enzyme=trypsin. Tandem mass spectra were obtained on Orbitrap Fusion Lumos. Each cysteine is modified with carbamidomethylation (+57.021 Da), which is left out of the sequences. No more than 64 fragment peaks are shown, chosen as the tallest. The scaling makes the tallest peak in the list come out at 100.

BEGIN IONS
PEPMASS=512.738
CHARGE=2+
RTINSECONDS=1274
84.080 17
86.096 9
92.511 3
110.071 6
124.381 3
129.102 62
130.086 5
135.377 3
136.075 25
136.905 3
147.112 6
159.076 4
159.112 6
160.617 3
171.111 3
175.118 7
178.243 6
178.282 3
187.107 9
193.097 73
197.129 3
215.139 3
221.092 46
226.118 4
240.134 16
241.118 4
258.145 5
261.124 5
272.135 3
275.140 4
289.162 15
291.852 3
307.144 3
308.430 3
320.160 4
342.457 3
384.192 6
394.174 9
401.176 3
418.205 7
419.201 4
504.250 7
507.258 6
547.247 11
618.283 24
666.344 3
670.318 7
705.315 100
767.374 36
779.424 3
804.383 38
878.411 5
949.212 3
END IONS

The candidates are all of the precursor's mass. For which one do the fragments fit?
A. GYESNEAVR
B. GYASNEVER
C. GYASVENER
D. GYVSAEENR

D; GYVSAEENR. Matches among the b and y ions: 3 for A, 3 for B, 5 for C and 9 for D.

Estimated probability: 99%
Explained peaks: {"136.075": "Imm-Y", "159.076": "internal SA", "159.112": "internal VS-CO", "175.118": "y1", "187.107": "internal VS", "193.097": "a2", "221.092": "b2", "272.135": "y2-NH3", "289.162": "y2", "320.160": "b3", "401.176": "y3-NH3", "418.205": "y3", "547.247": "y4", "618.283": "y5", "705.315": "y6", "804.383": "y7"}
Apparently also in the isolation window: KEPYLSCK (2+), giving y1 147.112, b2 258.145, y2 307.144, y3 394.174, y4 507.258, y5 670.318, y6 767.374, b7 878.411